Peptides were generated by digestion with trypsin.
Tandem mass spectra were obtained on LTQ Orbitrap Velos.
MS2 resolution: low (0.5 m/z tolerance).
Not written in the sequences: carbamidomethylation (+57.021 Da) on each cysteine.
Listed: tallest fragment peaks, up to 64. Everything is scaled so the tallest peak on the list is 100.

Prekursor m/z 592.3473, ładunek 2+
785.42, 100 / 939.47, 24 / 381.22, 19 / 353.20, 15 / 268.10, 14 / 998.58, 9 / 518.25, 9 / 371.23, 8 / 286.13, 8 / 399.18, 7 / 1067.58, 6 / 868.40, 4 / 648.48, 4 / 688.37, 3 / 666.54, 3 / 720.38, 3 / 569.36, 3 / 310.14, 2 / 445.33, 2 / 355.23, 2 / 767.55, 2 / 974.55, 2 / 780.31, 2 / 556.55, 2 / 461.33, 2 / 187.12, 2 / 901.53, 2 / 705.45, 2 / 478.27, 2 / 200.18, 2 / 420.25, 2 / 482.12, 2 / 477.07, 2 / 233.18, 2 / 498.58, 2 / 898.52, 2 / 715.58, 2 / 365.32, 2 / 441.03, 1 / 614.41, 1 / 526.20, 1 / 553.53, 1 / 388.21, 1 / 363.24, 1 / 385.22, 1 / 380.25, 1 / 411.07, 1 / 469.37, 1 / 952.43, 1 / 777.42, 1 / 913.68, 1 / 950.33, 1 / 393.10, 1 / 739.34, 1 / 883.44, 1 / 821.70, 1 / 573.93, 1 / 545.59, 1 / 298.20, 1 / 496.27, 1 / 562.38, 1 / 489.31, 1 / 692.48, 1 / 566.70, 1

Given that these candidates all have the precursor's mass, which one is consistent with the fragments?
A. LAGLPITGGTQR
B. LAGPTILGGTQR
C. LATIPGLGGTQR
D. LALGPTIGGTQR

The peptide is LATIPGLGGTQR (C). b and y ions matched in the spectrum: 6 for A, 5 for B, 12 for C and 7 for D.

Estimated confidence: 99%
Assigned peaks: 785.42 y(8); 381.22 b(4)-18; 268.10 b(3)-18; 518.25 y(5); 371.23 a(4); 286.13 b(3); 399.18 b(4); 648.48 b(7)-18; 688.37 y(7); 666.54 b(7); 767.55 y(8)-18; 780.31 b(9); 461.33 y(4)